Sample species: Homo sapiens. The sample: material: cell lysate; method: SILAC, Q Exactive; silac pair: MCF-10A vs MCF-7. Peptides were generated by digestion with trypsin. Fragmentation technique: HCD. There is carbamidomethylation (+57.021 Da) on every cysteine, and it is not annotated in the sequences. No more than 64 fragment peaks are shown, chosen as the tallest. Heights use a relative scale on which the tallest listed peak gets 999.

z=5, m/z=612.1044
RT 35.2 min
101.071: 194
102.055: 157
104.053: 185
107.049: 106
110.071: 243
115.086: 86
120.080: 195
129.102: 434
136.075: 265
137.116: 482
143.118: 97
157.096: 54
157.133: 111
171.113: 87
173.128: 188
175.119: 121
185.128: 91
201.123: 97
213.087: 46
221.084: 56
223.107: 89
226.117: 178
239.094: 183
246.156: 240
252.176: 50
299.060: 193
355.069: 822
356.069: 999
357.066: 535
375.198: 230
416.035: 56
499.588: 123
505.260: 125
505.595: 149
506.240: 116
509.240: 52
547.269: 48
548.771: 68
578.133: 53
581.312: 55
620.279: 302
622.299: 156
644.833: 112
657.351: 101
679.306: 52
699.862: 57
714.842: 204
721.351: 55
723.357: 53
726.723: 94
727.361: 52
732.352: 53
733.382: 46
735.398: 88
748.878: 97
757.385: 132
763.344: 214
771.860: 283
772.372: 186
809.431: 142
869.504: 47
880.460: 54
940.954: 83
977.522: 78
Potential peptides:
  RTYEEGLKHEANNPQLKEGLQNMEAR with an M+1 precursor (prob. 90%)
PTMs: none
Elemental formula: C128H207N41O44S
Organism: Homo sapiens
Assigned peaks: [(101.07, "imm(Q)"), (102.06, "imm(E)"), (104.05, "imm(M)"), (110.07, "imm(H)"), (136.08, "imm(Y)"), (175.12, "y1"), (246.16, "y2"), (375.20, "y3"), (505.26, "y13^3+"), (505.60, "y13^3+ isotope"), (506.24, "y4"), (547.27, "b14^3+"), (548.77, "b9-18^2+"), (620.28, "y5"), (622.30, "b10^2+"), (644.83, "y11^2+"), (679.31, "b5"), (699.86, "y12-18^2+"), (714.84, "b12^2+"), (732.35, "b19^3+"), (748.88, "y13-17^2+"), (757.39, "y13^2+"), (763.34, "b13-17^2+"), (771.86, "b13^2+"), (940.95, "b16^2+"), (977.52, "b8")]